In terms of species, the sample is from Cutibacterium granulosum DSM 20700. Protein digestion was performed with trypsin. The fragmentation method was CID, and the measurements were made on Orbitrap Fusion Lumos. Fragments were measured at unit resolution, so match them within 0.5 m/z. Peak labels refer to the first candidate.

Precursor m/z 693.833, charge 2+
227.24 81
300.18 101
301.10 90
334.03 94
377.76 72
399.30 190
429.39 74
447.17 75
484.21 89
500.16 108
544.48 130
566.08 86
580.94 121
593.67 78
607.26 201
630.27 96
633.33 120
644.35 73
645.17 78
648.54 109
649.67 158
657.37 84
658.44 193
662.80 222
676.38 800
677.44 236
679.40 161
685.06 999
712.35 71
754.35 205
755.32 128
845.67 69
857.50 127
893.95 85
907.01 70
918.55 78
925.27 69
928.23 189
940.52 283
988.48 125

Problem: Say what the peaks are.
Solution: 399.30 is y3, 607.26 is y5, 754.35 is y6, 377.76 is y6^2+, 940.52 is y8, 544.48 is y9^2+, 593.67 is y10^2+, 300.18 is b3, 447.17 is b4, 633.33 is b6, 988.48 is b9, 429.39 is b4-H2O, 685.06 is precursor-H2O^2+, 755.32 is y6 M+1

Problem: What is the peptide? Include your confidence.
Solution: EAVFADFHASHR, 0.99

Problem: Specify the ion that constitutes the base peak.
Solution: The annotation at m/z 685.06 is precursor-H2O^2+, which stands for the whole peptide after loss of water.